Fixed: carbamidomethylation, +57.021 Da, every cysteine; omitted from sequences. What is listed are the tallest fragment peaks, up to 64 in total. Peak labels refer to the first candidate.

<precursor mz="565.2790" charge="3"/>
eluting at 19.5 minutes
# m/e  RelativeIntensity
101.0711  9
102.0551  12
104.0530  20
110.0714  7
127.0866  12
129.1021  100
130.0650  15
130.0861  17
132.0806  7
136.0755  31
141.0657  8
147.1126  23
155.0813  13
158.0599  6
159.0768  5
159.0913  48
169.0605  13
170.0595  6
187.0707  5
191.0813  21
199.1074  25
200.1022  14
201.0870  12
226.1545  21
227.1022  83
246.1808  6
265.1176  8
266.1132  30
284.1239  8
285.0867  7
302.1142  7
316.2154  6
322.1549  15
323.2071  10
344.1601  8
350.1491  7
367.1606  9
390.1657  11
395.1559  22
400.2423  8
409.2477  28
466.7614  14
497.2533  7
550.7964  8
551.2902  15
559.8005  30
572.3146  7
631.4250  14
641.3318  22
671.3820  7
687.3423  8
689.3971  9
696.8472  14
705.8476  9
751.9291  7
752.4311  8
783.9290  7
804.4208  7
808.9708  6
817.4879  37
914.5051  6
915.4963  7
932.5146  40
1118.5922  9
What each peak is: 102.0551 = a1 | 127.0866 = internal GP-CO | 129.1021 = y1-H2O | 130.0861 = y1-NH3 | 136.0755 = imm Y | 147.1126 = y1 | 155.0813 = internal GP | 159.0768 = a2 | 159.0913 = imm W | 169.0605 = b2-H2O | 187.0707 = b2 | 199.1074 = internal PE-CO | 227.1022 = internal PE | 246.1808 = y2 | 266.1132 = b3-H2O | 284.1239 = b3 | 302.1142 = internal WD | 316.2154 = y5^2 | 322.1549 = internal YW-CO | 350.1491 = internal YW | 390.1657 = internal PEY | 395.1559 = b4-H2O | 400.2423 = y7-H2O^2 | 409.2477 = y7^2 | 466.7614 = y8^2 | 550.7964 = y9-H2O^2 | 551.2902 = y9-NH3^2 | 559.8005 = y9^2 | 631.4250 = y5 | 641.3318 = y10^2 | 696.8472 = y11-H2O^2 | 705.8476 = y11^2 | 817.4879 = y7 | 914.5051 = y8-H2O | 915.4963 = y8-NH3 | 932.5146 = y8 | 1118.5922 = y9
Proposed peptide: EGPEYWDGETRKVK
Est. probability: 0.99
Mods: none; Chemical formula: C75H112N20O25; Monoisotopic mass: 1692.8107 Da; Error: +2.6 ppm; Matched intensity: 74%

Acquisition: In terms of species, the sample is from Homo sapiens. The study asks why the celiac disease associated HLA-DQ variants DQ2.5, DQ2.2 and DQ7.5 carry different disease risks by comparing the self-peptides they present. HLA-DQ molecules were affinity purified from nine EBV-transformed B-lymphoblastoid cell lines, three per DQ type, and the bound peptides were eluted. Each cell line had two biological experiments, each run in triplicate by LC-MS/MS, for label-free relative quantification and binding motif analysis. HLA-DQ was affinity purified with anti-DQ antibody SPV-L3, and peptides were acid eluted and desalted on C18 tips. Analysis used nano-LC on a PepMap C18 15 cm column with a 45 min gradient, Q Exactive data-dependent MS/MS, and MaxQuant label-free quantification. Conditions of this sample: strain: EBV-transformed B-lymphoblastoid cell line; material: cells; medium: RPMI with 10% fetal calf serum; extract: HLA-DQ bound peptides, anti-DQ affinity purification and acid elution; method: nano-LC C18, Q Exactive data-dependent acquisition, positive mode. Fragmentation used: HCD.